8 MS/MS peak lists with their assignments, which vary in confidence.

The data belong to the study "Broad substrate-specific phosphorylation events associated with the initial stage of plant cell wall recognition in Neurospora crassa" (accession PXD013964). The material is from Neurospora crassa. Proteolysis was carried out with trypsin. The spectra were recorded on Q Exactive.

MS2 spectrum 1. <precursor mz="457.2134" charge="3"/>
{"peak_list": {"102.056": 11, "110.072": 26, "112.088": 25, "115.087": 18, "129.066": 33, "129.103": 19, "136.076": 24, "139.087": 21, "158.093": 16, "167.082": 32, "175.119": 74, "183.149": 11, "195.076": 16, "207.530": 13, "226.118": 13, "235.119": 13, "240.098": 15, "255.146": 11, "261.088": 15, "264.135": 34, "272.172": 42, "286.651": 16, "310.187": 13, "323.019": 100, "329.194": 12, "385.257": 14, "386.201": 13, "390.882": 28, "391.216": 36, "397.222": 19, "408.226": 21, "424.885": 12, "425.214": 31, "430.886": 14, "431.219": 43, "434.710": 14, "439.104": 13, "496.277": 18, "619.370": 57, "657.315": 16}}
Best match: EQTS[Phospho]PQPHIPR
Estimated probability: 80%
Alternatives: EQT[Phospho]SPQPHIPR, probability 10%
The doubt is over which residue is modified.
Fragment matches (best match): 175.119 is y1; 619.370 is y5; 272.172 is y2; 110.072 is immonium H; 112.088 is immonium R-17; 158.093 is y1-17; 240.098 is b2-18; 385.257 is y3; 310.187 is y5^2; 255.146 is y2-17; 102.056 is a1

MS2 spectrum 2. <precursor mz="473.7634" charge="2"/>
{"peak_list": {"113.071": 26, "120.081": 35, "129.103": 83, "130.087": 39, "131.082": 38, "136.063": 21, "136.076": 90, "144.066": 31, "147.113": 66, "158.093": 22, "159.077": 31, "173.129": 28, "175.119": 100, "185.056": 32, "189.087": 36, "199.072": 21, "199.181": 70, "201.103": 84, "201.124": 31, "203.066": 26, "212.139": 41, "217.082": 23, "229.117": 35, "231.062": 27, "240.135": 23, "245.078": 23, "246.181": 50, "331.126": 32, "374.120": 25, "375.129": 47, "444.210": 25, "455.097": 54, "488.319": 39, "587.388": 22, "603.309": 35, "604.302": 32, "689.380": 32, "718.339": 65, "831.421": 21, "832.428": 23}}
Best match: GTVTDNLVK
Estimated probability: 80%
Alternatives: anything else, probability 20%
Fragment matches: 129.103 is y1-18; 147.113 is y1; 246.181 is y2; 130.087 is y1-17; 131.082 is a2; 689.380 is y6; 159.077 is b2; 240.135 is b3-18

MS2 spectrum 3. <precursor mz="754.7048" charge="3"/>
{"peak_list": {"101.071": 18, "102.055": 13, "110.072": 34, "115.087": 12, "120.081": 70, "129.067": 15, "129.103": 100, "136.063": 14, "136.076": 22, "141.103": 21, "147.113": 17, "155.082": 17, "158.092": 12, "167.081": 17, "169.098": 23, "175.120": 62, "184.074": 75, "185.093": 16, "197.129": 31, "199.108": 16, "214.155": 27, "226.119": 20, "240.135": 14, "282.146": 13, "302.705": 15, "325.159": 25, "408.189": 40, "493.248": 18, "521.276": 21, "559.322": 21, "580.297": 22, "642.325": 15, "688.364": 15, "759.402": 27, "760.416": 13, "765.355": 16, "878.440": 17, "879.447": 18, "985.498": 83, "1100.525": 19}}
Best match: QIS[Phospho]NLIEGVKDPEAEAEAIR
Estimated probability: 90%
Fragment matches: 985.498 is y9; 175.120 is y1; 759.402 is y7; 214.155 is a2; 559.322 is y5; 1100.525 is y10; 101.071 is a1; 493.248 is y9^2; 688.364 is y6; 102.055 is immonium E; 158.092 is y1-17

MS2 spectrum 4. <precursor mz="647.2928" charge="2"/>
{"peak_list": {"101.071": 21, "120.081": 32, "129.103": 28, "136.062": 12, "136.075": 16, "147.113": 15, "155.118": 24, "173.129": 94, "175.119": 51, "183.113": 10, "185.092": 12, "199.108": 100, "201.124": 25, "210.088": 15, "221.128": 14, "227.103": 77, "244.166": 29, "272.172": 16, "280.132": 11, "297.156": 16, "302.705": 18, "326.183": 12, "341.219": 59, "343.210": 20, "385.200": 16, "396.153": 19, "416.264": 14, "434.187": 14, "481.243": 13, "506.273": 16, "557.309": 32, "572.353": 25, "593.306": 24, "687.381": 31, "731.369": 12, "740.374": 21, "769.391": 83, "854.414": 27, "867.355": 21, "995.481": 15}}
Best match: [Gln->pyro-Glu]-QSQS[Phospho]IDGVQLR
Estimated probability: 80%
Alternatives: anything else, probability 20%
Fragment matches: 175.119 is y1; 687.381 is y6; 572.353 is y5; 101.071 is immonium Q; 396.153 is b4-98; 416.264 is y3
Looks chimeric with: ASS[Phospho]INFSYPAR [z=2] - 343.210 is y3; 506.273 is y4; 593.306 is y5; 740.374 is y6; 854.414 is y7

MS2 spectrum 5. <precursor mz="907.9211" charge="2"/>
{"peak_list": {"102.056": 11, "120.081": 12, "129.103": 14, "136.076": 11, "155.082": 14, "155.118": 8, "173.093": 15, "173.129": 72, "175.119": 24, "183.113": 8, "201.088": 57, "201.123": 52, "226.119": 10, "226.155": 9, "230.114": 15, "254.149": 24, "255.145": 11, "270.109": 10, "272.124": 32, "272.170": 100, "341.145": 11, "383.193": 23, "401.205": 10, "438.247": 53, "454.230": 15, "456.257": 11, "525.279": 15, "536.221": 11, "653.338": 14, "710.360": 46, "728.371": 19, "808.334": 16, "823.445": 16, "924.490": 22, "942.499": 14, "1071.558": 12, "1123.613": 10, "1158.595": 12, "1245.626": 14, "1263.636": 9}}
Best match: SIAEASSFTLGGASPS[Phospho]PR
Estimated probability: 95%
Fragment matches: 272.170 is y2; 173.129 is a2; 201.088 is internal-AE; 438.247 is y4-98; 201.123 is b2; 710.360 is y8-98; 272.124 is internal-AEA; 254.149 is b3-18; 175.119 is y1; 383.193 is b4-18; 924.490 is y10-98; 808.334 is y8; 823.445 is y9-98; 454.230 is b5-18; 173.093 is internal-AE-28; 525.279 is y5-98; 1245.626 is y13-98; 653.338 is y7-98; 1071.558 is y11-98; 120.081 is immonium F; 1158.595 is y12-98; 536.221 is y4; 102.056 is immonium E; 255.145 is y2-17; 401.205 is b4; 183.113 is b2-18

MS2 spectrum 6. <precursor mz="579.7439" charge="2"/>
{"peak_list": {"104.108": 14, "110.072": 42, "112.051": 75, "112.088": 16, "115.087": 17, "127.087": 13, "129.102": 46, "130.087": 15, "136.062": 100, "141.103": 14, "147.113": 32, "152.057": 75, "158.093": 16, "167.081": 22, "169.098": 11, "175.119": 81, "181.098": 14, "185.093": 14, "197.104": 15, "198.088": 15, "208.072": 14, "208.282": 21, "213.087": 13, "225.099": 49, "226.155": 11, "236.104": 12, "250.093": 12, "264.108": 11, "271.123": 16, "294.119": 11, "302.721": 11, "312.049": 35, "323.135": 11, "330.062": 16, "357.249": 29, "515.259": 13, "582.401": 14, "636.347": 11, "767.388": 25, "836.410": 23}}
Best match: SHS[Phospho]MYVAGAR
Estimated probability: 90%
Fragment matches: 175.119 is y1; 225.099 is b2; 110.072 is immonium H; 767.388 is y7; 836.410 is y8-98; 158.093 is y1-17; 112.088 is immonium R-17; 197.104 is a2; 294.119 is b3-98; 636.347 is y6

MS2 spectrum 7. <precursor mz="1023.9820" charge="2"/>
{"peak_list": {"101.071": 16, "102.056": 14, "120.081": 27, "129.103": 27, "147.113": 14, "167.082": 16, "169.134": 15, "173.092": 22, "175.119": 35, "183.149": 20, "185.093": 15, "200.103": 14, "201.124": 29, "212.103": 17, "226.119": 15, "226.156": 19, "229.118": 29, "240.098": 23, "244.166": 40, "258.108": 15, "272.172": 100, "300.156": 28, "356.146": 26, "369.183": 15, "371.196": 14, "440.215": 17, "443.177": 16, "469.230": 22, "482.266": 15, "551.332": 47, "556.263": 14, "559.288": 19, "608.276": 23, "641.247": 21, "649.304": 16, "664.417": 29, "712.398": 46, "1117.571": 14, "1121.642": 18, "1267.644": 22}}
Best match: DLAAS[Phospho]IEPSEEIPEELPK
Estimated probability: 90%
Fragment matches: 244.166 is y2; 201.124 is a2; 229.118 is b2; 300.156 is b3; 129.103 is y1-18; 356.146 is internal-PEE; 469.230 is internal-EEIP; 1267.644 is y11; 226.156 is y2-18; 440.215 is b5-98; 443.177 is internal-EPSE; 556.263 is internal-PSEEI; 102.056 is immonium E; 147.113 is y1; 371.196 is b4

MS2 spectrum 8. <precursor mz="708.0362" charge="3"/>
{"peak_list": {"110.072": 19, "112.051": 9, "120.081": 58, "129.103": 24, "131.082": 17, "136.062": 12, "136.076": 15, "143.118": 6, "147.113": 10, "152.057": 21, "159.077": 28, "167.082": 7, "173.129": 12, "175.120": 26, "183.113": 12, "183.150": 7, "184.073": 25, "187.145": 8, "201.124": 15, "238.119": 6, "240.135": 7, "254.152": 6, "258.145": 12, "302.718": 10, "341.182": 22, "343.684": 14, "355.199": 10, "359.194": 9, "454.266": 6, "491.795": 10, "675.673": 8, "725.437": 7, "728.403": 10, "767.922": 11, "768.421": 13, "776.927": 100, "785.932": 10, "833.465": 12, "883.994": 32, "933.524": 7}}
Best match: SAVTLPSALSDRTPLS[Phospho]AISR
Estimated probability: 45%
Alternatives: SAVTLPSALSDRTPLSAIS[Phospho]R, probability 25%; SAVTLPSALSDRT[Phospho]PLSAISR, probability 20%
The doubt is over which residue is modified.
Fragment matches (best match): 776.927 is y15-98^2; 883.994 is y17-98^2; 159.077 is b2; 175.120 is y1; 341.182 is b4-18; 131.082 is a2; 201.124 is internal-VT; 833.465 is y16-98^2; 173.129 is internal-VT-28; 183.113 is internal-VT-18; 258.145 is b3; 491.795 is y9-98^2; 728.403 is y14-98^2; 359.194 is b4; 933.524 is y18-98^2; 725.437 is y7-98; 240.135 is b3-18; 454.266 is b5-18